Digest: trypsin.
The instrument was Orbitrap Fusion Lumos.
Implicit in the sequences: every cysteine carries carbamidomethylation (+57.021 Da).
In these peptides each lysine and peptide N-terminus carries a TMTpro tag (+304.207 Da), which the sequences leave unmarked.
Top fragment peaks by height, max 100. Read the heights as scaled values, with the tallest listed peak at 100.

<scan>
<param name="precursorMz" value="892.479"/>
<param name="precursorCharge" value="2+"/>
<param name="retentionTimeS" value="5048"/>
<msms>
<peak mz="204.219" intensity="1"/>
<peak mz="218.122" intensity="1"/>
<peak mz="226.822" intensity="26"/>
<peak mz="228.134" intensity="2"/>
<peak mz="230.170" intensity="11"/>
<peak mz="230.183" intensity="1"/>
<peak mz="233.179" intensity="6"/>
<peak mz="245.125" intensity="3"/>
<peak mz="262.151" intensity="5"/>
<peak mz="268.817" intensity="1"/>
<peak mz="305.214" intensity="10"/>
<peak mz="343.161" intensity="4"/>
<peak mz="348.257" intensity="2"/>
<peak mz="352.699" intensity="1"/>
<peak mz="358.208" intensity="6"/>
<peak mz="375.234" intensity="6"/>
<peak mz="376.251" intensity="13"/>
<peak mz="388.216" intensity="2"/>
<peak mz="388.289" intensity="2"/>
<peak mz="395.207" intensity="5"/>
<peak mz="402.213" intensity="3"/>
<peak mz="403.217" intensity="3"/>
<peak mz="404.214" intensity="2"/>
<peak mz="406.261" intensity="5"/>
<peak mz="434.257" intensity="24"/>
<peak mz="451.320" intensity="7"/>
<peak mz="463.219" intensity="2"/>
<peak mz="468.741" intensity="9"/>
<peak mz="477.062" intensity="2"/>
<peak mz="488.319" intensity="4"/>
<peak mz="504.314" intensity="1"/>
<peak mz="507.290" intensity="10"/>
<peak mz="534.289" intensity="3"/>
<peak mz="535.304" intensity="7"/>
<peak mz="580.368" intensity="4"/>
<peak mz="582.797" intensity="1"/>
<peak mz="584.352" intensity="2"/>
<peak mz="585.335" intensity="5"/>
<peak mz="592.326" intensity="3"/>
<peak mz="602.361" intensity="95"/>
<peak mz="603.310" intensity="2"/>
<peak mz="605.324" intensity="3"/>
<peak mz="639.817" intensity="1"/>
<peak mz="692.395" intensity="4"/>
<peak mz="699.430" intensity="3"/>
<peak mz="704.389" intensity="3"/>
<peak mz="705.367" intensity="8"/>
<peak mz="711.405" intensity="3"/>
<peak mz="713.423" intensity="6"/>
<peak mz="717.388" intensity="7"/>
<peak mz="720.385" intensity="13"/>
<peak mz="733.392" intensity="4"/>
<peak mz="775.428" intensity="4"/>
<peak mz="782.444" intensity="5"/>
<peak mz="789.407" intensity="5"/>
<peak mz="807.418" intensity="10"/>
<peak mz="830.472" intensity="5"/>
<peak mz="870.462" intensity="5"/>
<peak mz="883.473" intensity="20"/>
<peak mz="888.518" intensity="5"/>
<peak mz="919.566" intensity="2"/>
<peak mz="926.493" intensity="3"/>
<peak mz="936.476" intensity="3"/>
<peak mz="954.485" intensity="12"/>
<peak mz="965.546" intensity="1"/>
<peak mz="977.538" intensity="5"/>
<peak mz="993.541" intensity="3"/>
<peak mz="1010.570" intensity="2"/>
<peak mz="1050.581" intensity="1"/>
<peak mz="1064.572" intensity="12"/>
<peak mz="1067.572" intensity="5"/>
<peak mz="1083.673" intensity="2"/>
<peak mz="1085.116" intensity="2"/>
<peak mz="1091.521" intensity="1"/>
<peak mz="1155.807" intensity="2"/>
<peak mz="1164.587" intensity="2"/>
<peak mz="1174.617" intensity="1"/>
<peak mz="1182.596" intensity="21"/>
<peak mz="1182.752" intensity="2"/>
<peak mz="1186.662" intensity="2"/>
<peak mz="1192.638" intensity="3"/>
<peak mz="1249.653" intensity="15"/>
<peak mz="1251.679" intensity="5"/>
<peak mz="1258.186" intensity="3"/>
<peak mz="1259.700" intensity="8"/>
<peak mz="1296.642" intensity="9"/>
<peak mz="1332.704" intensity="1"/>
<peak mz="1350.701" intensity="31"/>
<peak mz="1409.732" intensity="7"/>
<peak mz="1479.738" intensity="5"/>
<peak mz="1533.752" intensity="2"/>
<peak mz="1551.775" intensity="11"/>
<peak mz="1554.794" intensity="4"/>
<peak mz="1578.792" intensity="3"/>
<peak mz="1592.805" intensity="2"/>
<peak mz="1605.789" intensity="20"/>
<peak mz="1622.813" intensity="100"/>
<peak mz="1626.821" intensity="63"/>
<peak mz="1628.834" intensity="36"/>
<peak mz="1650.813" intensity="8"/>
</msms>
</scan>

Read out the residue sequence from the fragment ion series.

Precursor m/z = 892.479, charge = 2+, neutral mass = 1782.943 Da.

Series: y; read from: C-terminus; start: water plus a proton (19.018):
y2 262.151: +243.133 = a gap that may be R + S (this step gives no order)
y3 375.234: +113.083 = L/I
y4 488.319: +113.085 = L/I
y5 602.361: +114.042 = N
y6 717.388: +115.027 = D
y7 830.472: +113.084 = L/I
y8 977.538: +147.066 = F
y9 1064.572: +87.034 = S
y10 1192.638: +128.066 = Q
y11 1249.653: +57.015 = G
y12 1350.701: +101.048 = T
Final y -> MH+: 433.25 = E with the terminal +304.21

b-ion series, N-terminus onward, starting at 1.007 (a proton):
b1 434.257: +433.250 = E with the terminal +304.21
b2 535.304: +101.047 = T
b3 592.326: +57.022 = G
b4 720.385: +128.059 = Q
b5 807.418: +87.033 = S
b6 954.485: +147.067 = F
b7 1067.572: +113.087 = L/I
b8 1182.596: +115.024 = D
b9 1296.642: +114.046 = N
b10 1409.732: +113.090 = L/I
(MH+ - H2O) less the final b ion: 356.21 = a stretch of undetermined residues

Together the steps give ETGQSFLDNLL{243.133}, with each open stretch written as its mass. Read L as L or I.

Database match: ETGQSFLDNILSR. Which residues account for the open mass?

243.133: SR, 243.133 by calculation
Total: 1782.944 Da calculated, 1782.943 Da from the precursor.

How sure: 0.99
Identified fragments:
ion	m/z
int. NI	228.134
y2-17	245.125
y2	262.151
intact tag	305.214
int. LDN	343.161
y3-17	358.208
y3	375.234
a1	406.261
b1	434.257
int. SFLD	463.219
y4	488.319
b2	535.304
y5-18	584.352
y5-17	585.335
b3	592.326
y5	602.361
a4	692.395
y6	717.388
b4	720.385
b5-18	789.407
b5	807.418
y7	830.472
precursor-18^2	883.473
a6	926.493
b6-18	936.476
b6	954.485
y8	977.538
y9	1064.572
b7	1067.572
b8-18	1164.587
y10-18	1174.617
b8	1182.596
y10	1192.638
y11	1249.653
b9	1296.642
y12	1350.701
b10	1409.732
b12-17	1592.805
Probable co-eluting peptide: AMPELFKPEEIAMEK [z=3] - y1 451.320, b2 507.290, y3 711.405, b4 733.392, y4 782.444, b6 993.541